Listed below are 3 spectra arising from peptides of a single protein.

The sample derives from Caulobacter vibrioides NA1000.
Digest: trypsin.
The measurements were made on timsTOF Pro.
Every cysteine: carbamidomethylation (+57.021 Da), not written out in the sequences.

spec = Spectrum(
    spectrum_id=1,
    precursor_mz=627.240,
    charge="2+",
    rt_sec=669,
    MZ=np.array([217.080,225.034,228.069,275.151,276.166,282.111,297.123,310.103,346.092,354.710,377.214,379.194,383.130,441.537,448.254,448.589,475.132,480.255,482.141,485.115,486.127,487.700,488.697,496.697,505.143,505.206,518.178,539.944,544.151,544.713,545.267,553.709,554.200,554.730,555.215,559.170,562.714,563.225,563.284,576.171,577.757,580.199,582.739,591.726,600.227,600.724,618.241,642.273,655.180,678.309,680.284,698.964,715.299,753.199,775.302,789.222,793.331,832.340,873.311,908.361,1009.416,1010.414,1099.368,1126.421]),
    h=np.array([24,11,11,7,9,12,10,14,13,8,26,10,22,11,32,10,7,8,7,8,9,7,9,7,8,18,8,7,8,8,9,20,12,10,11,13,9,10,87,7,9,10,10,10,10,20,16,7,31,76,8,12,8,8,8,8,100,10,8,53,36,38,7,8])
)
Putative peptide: EDTDDDDATTR
Probability correct: 0.99
Fragment annotation: {"217.080": "a2", "276.166": "y2", "377.214": "y3", "448.254": "y4", "496.697": "y9-NH3^2", "505.206": "y9^2", "545.267": "y5-H2O", "553.709": "y10-H2O^2", "554.200": "y10-NH3^2", "562.714": "y10^2", "563.284": "y5", "576.171": "b5", "618.241": "p-H2O^2", "678.309": "y6", "793.331": "y7", "908.361": "y8", "1009.416": "y9", "1010.414": "y9 iso1"}

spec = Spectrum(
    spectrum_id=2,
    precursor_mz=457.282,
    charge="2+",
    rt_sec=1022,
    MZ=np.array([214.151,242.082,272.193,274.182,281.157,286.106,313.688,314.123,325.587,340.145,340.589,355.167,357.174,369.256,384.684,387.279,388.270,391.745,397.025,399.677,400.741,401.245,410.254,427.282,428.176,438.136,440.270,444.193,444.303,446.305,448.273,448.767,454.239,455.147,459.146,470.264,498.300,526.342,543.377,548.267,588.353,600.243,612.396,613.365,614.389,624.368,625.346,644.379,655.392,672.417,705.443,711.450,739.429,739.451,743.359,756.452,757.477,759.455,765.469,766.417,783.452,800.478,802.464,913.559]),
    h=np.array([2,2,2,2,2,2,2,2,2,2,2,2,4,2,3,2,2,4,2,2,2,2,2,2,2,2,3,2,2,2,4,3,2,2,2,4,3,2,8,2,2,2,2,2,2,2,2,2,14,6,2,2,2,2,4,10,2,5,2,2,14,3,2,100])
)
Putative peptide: IQEVIRR
Probability correct: 0.98
Fragment annotation: {"214.151": "a2", "272.193": "y4^2", "391.745": "y6-H2O^2", "400.741": "y6^2", "401.245": "y6^2 iso1", "427.282": "y3-NH3", "444.303": "y3", "448.273": "p-H2O^2", "448.767": "p-NH3^2", "470.264": "b4", "526.342": "y4-NH3", "543.377": "y4", "655.392": "y5-NH3", "672.417": "y5", "739.451": "b6", "783.452": "y6-NH3", "800.478": "y6", "913.559": "p"}

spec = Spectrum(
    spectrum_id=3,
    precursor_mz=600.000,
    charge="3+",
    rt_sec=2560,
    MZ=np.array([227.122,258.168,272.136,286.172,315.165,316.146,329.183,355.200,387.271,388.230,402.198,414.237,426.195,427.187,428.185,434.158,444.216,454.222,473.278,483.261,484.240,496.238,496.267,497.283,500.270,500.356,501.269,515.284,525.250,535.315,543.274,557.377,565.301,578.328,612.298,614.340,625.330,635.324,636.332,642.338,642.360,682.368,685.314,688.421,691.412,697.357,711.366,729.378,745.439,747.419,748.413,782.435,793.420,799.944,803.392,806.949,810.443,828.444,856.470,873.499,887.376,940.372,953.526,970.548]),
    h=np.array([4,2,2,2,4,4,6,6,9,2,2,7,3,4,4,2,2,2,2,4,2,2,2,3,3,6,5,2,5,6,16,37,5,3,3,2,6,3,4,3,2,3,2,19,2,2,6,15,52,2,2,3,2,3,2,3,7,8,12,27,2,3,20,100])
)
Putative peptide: SVVQSLDVPQGMGLIVR
Probability correct: 0.99
Fragment annotation: {"286.172": "b3", "315.165": "internal VQS", "329.183": "internal QSL", "387.271": "y3", "414.237": "b4", "483.261": "b5-H2O", "484.240": "b5-NH3", "500.356": "y4", "501.269": "b5", "535.315": "y10^2", "557.377": "y5", "614.340": "b6", "688.421": "y6", "711.366": "b7-H2O", "729.378": "b7", "745.439": "y7", "748.413": "y14-NH3^2", "810.443": "b8-H2O", "828.444": "b8", "856.470": "y8-NH3", "873.499": "y8", "953.526": "y9-NH3", "970.548": "y9"}

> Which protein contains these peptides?
Ribonuclease E (rne, A0A0H3CAR6).

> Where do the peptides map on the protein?
IQEVIRR (147-153), SVVQSLDVPQGMGLIVR (211-227), EDTDDDDATTR (589-599).

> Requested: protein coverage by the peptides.
4% of the protein: 35 of 898 residues.